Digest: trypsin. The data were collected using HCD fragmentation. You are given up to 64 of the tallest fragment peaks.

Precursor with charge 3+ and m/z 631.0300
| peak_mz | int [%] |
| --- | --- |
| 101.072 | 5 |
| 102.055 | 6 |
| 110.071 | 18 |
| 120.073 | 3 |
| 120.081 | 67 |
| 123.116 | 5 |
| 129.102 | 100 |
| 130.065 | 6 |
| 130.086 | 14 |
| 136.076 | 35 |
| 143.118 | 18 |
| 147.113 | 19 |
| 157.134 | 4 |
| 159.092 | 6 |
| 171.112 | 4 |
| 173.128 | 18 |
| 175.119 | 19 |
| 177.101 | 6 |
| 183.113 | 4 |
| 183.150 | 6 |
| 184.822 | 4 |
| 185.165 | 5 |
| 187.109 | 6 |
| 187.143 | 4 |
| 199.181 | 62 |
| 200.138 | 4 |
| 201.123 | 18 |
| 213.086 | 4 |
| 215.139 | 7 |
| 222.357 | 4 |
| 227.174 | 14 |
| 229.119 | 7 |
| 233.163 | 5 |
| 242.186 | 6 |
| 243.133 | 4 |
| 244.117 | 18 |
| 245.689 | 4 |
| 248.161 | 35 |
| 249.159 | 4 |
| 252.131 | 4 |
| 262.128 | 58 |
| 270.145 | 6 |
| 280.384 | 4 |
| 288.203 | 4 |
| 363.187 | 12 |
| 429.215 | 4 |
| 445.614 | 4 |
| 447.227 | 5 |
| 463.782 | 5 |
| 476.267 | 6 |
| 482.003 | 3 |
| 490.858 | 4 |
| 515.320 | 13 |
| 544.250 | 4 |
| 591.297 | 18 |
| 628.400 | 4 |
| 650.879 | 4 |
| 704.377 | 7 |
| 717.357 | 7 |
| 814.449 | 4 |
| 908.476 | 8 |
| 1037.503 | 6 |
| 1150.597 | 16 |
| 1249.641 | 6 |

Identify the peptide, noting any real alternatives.
ILSSIKVLEGFLDIDTK (prob. 99%)

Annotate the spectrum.
129.102 → y1-H2O
120.081 → immonium F
199.181 → a2
248.161 → y2
147.113 → y1
591.297 → y5
1150.597 → y10
227.174 → b2
130.086 → y1-NH3
363.187 → y3
908.476 → y8
704.377 → y6
476.267 → y4
102.055 → immonium E
1037.503 → y9

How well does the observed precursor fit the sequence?
Calculation gives m/z 631.0311, hence an error of -1.7 ppm.

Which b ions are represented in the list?
b2.

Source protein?
Nonsense-mediated mRNA decay factor SMG8 (SMG8, Q8ND04), residues 478 to 494.